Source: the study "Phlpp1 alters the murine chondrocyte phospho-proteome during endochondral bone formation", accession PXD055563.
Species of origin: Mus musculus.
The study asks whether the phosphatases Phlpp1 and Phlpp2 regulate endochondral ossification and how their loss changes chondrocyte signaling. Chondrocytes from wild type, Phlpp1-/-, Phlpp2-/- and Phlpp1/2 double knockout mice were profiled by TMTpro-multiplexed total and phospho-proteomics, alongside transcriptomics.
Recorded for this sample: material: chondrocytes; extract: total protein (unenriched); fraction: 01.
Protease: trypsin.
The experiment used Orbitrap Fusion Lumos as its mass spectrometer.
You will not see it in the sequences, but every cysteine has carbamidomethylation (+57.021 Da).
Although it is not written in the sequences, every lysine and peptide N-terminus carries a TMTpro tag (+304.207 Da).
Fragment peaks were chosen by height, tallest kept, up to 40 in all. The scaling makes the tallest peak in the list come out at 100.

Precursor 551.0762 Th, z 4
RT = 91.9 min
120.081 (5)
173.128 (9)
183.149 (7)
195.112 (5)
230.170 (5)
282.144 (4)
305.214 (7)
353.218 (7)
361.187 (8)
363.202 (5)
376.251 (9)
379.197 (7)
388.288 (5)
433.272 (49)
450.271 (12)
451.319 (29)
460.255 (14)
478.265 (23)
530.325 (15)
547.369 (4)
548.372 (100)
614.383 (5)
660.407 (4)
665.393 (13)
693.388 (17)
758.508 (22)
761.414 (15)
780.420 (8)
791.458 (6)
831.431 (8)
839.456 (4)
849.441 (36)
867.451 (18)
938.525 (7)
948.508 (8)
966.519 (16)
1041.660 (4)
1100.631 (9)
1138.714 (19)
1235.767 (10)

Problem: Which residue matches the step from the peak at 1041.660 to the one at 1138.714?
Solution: For a gap of 97.054, the match is proline (P), with residue mass 97.053.

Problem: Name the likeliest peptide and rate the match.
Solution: AGPYSSVPPPSVPLPK (0.99)

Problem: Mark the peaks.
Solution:
m/z 195.112: PP internal
m/z 282.144: PPS internal
m/z 305.214: tag ion
m/z 376.251: b1
m/z 379.197: PPPS internal
m/z 433.272: b2
m/z 451.319: y1
m/z 478.265: PPPSV internal
m/z 530.325: b3
m/z 548.372: y2
m/z 665.393: a4
m/z 693.388: b4
m/z 758.508: y4
m/z 780.420: b5
m/z 839.456: a6
m/z 849.441: b6-H2O
m/z 867.451: b6
m/z 938.525: a7
m/z 948.508: b7-H2O
m/z 966.519: b7
m/z 1041.660: y7
m/z 1138.714: y8
m/z 1235.767: y9

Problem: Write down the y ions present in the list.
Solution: y1, y2, y4, y7, y8 and y9.

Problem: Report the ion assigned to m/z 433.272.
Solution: m/z 433.272 is labelled b2, which refers to the first 2 residues (AG), charge 1+.

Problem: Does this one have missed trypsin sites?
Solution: No.